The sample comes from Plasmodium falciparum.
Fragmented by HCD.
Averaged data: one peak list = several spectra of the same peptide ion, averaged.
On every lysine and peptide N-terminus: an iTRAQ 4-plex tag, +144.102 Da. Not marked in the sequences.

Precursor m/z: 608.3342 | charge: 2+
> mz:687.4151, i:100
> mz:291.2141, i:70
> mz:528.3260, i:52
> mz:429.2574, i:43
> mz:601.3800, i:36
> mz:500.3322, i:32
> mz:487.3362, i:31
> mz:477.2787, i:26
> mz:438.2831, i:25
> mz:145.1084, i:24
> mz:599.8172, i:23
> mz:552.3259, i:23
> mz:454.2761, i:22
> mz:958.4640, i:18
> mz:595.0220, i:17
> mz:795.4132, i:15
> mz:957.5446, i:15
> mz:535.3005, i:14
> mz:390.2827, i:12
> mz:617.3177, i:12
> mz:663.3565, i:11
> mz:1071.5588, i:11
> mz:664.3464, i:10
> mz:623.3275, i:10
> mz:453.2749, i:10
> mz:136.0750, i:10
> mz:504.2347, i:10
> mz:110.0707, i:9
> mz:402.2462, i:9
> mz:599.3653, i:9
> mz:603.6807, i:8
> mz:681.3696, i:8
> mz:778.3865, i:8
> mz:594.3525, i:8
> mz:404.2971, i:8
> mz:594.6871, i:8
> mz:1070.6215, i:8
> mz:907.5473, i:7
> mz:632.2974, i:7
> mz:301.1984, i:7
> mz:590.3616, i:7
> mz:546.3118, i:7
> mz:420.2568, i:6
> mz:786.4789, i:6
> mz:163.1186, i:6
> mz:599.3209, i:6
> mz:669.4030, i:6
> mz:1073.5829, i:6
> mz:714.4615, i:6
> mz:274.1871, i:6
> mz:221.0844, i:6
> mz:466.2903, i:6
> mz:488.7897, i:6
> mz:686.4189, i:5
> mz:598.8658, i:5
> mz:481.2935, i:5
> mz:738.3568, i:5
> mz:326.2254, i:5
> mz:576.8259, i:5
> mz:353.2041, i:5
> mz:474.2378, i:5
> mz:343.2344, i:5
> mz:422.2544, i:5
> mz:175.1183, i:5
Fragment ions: 291.2141 -> y1; 438.2831 -> y2; 552.3259 -> y3; 681.3696 -> y4; 795.4132 -> y5; 535.3005 -> b3; 664.3464 -> b4; 778.3865 -> b5; 274.1871 -> y1-NH3; 663.3565 -> y4-H2O; 599.8172 -> precursor-NH3++; 136.0750 -> Y immonium; 145.1084 -> whole tag
ID: LYNENFK (prob. 0.99)
Modifications: only the fixed ones; Calculated monoisotopic mass: 1214.6539 Da; Residues whose order the peaks leave open: L1-Y2